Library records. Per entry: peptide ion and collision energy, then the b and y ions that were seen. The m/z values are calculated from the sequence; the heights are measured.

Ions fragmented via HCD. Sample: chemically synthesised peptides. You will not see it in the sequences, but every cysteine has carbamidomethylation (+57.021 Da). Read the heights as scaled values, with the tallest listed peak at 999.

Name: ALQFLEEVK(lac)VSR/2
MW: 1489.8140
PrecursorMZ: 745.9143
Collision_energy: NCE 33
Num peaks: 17
175.119 154 y(1)
185.128 264 b(2)
262.151 186 y(2)
313.187 442 b(3)
361.219 163 y(3)
460.255 151 b(4)
561.336 299 y(4)
573.340 30 b(5)
660.404 293 y(5)
702.382 12 b(6)
789.446 461 y(6)
831.425 21 b(7)
918.489 999 y(7)
930.493 8 b(8)
1031.573 782 y(8)
1178.642 935 y(9)
1306.700 161 y(10)

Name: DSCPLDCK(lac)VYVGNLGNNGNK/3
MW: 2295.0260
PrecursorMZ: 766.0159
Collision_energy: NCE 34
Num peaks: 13
147.113 174 y(1)
203.066 65 b(2)
261.156 51 y(2)
318.177 115 y(3)
432.220 161 y(4)
546.263 122 y(5)
603.284 614 y(6)
716.369 230 y(7)
830.411 216 y(8)
887.433 999 y(9)
986.501 389 y(10)
1149.565 392 y(11)
1248.633 110 y(12)

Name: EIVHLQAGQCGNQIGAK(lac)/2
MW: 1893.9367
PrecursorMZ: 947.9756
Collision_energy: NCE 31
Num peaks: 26
110.071 100 imm H
219.134 999 y(1)
243.134 90 b(2)
290.171 420 y(2)
342.202 33 b(3)
347.193 479 y(3)
460.277 117 y(4)
479.261 167 b(4)
488.764 20 b(9)++
552.759 12 y(10)++
568.779 2 b(10)++
588.335 23 y(5)
592.345 138 b(5)
597.290 24 b(11)++
654.312 3 b(12)++
720.404 197 b(6)
759.400 5 y(7)
791.441 118 b(7)
803.394 27 b(15)++
848.462 43 b(8)
976.521 137 b(9)
1047.489 6 y(9)
1175.547 7 y(11)
1193.573 38 b(11)
1307.616 2 b(12)
1605.780 121 b(15)

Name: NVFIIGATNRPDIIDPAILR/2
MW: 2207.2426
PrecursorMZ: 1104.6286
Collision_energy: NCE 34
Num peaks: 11
175.119 277 y(1)
214.119 100 b(2)
288.203 18 y(2)
361.187 155 b(3)
474.271 44 b(4)
569.377 999 y(5)
910.572 39 y(8)
1086.605 31 b(10)
1122.652 32 y(10)
1298.685 60 b(12)
1639.880 143 b(15)